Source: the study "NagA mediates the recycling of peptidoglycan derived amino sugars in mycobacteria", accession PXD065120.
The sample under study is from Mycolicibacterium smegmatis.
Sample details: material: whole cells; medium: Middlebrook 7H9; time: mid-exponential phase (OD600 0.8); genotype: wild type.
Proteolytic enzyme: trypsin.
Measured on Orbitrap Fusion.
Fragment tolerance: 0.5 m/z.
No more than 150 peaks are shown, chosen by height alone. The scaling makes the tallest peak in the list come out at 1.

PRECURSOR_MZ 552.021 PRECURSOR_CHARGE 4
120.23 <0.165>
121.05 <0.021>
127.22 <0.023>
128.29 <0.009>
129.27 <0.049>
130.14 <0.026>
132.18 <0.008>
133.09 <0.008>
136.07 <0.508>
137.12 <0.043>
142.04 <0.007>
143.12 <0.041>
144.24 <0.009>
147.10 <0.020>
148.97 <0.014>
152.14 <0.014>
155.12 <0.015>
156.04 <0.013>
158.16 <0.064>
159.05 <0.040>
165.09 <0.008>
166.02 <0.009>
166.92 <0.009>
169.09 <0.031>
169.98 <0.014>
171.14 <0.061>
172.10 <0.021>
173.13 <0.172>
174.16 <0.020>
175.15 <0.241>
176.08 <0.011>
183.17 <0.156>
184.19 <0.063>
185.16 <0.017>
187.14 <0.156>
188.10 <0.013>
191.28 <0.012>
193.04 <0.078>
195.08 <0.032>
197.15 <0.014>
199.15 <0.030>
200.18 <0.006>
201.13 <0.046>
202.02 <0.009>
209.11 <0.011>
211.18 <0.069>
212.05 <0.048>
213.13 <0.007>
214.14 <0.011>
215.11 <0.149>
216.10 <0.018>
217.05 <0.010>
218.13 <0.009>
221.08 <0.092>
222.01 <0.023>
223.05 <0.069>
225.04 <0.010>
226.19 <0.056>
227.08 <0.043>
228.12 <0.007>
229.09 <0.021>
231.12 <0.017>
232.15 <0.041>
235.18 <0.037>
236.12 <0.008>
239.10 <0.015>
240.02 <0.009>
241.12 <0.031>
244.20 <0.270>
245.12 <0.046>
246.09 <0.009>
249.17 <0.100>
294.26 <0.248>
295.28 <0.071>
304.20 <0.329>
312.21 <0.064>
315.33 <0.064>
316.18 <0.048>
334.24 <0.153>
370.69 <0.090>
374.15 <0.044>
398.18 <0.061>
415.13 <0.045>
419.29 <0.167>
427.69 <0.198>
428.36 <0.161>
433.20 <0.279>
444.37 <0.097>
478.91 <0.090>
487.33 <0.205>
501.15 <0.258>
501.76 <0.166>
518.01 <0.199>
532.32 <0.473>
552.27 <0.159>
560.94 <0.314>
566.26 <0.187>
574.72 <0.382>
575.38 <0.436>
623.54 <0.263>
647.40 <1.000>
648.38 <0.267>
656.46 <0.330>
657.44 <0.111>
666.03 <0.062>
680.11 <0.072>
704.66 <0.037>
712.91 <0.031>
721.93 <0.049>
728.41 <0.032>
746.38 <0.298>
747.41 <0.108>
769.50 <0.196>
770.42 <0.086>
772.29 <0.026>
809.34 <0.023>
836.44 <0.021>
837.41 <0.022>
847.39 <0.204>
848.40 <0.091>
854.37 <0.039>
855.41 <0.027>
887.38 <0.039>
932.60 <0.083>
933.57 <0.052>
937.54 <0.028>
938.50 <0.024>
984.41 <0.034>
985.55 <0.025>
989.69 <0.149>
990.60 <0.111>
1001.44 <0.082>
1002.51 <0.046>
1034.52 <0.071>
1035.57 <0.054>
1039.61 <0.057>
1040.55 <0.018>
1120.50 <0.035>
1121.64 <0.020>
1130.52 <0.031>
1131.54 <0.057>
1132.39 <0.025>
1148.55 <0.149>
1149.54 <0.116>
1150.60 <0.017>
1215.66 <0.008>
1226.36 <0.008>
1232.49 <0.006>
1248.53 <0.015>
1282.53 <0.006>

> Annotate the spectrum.
120.23 [imm F] | 158.16 [y1-NH3] | 175.15 [y1] | 195.08 [b2-NH3] | 304.20 [y2] | 312.21 [a3] | 427.69 [b7++] | 433.20 [y3] | 487.33 [b12+++] | 532.32 [y4] | 574.72 [b9++] | 623.54 [b10++] | 647.40 [y5] | 648.38 [y5 13C] | 728.41 [y6-H2O] | 746.38 [y6] | 747.41 [y6 13C] | 836.44 [b7-H2O] | 847.39 [y7] | 848.40 [y7 13C] | 854.37 [b7] | 855.41 [b7 13C] | 984.41 [b8-NH3] | 985.55 [b8-NH3 13C] | 1001.44 [b8] | 1002.51 [b8 13C] | 1039.61 [y9-H2O] | 1040.55 [y9-H2O 13C] | 1130.52 [b9-H2O] | 1131.54 [b9-NH3] | 1132.39 [b9-NH3 13C] | 1148.55 [b9] | 1149.54 [b9 13C]

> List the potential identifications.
{"NPKDHFDFFPLTVDVEER": "high, 99%"}